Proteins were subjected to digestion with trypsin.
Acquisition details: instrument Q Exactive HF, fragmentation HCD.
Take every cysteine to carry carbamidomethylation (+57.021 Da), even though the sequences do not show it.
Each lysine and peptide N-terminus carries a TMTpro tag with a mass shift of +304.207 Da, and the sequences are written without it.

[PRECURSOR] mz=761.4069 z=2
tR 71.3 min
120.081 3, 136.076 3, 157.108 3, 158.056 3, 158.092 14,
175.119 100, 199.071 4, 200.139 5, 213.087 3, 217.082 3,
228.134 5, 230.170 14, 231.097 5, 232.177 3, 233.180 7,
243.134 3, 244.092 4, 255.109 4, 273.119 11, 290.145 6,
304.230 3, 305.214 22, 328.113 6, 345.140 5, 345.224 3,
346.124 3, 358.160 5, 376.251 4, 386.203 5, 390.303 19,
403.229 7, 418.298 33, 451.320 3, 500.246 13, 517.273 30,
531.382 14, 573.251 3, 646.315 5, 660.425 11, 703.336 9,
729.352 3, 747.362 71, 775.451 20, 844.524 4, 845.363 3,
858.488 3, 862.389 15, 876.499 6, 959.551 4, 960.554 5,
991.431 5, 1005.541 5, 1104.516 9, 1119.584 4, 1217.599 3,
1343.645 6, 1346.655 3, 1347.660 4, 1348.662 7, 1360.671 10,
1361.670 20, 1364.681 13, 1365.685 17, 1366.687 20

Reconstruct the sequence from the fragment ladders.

The 2+ precursor at m/z 761.4069 corresponds to a neutral mass of 1520.799 Da.

Here is the y series, read from the C-terminus and starting from water plus a proton (19.018):
y1 175.119: +156.101 = R
y2 290.145: +115.026 = D
y3 403.229: +113.084 = L/I
y4 517.273: +114.044 = N
y5 646.315: +129.042 = E
y6 747.362: +101.047 = T
y7 862.389: +115.027 = D
y8 991.431: +129.042 = E
y9 1104.516: +113.085 = L/I
What remains between the final y ion and the whole peptide (MH+)? 417.29 = L/I with the terminal +304.21

b ions: N-terminus first, starting mass one proton (1.007):
b1 418.298: +417.291 = L/I with the terminal +304.21
b2 531.382: +113.084 = L/I
b3 660.425: +129.043 = E
b4 775.451: +115.026 = D
b5 876.499: +101.048 = T
b6 1005.541: +129.042 = E
b7 1119.584: +114.043 = N
Subtracting water and the last b ion from MH+: 384.21 = a gap, left open

The matched peptide is LLEDTENLDR, calculated mass 1520.801 Da. The ladders do not distinguish L from I.

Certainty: 0.99
Fragment ions: 175.119 y1, 747.362 y6, 418.298 b1, 517.273 y4, 305.214 cleaved tag, 775.451 b4, 390.303 a1, 862.389 y7, 531.382 b2, 158.092 y1-NH3, 500.246 y4-NH3, 660.425 b3, 273.119 y2-NH3, 1104.516 y9, 403.229 y3, 290.145 y2, 328.113 int. EDT-H2O, 876.499 b5, 1005.541 b6, 231.097 int. TE, 345.140 int. TEN, 646.315 y5, 228.134 int. NL, 358.160 int. LED, 386.203 y3-NH3, 200.139 int. NL-CO, 991.431 y8, 244.092 int. EN, 1119.584 b7, 199.071 int. DT-H2O, 845.363 y7-NH3, 729.352 y6-H2O, 243.134 int. LE, 157.108 y1-H2O, 858.488 b5-H2O, 346.124 int. EDT, 213.087 int. TE-H2O, 217.082 int. DT